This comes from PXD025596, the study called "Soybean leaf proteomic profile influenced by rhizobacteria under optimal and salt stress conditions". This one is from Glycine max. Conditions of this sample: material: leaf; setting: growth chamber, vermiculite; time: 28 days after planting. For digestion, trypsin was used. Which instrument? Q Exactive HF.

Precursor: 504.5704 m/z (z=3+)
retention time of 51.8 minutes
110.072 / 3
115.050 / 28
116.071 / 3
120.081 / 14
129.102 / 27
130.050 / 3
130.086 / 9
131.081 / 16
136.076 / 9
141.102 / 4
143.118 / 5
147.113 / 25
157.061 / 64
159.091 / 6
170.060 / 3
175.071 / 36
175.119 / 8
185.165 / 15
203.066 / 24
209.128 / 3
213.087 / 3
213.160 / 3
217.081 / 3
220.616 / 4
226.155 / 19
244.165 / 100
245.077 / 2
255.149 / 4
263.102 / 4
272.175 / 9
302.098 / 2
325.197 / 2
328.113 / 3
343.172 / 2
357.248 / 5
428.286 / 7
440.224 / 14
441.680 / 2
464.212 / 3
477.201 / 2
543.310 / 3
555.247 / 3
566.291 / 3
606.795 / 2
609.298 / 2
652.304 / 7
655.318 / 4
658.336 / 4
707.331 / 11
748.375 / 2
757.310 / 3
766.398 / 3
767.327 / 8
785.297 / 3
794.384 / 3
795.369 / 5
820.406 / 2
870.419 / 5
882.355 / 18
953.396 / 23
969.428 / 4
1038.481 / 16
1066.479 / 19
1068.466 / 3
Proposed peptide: SDPARDPDDDALPK [confident]
Theoretical neutral mass: 1510.6900 Da; Error: -0.4 ppm; Explained intensity: 46%; Bonds covered: 9 of 13; Source protein: Outer envelope membrane protein 7 (LOC100527604, C6T4V0); Order taken from the database: S1-D2, A4-D6, P7-D8
Explained peaks: 244.165 = y2, 175.071 = a2, 129.102 = y1-H2O, 147.113 = y1, 203.066 = b2, 226.155 = y2-H2O, 440.224 = int(DPAR), 130.086 = y1-NH3, 652.304 = int(PARDPD), 428.286 = y4, 870.419 = y8, 357.248 = y3, 658.336 = y6, 655.318 = y12(2+), 543.310 = y5, 328.113 = int(DPD), 343.172 = int(ARD), 325.197 = int(PAR), 606.795 = y11(2+), 302.098 = int(DDA)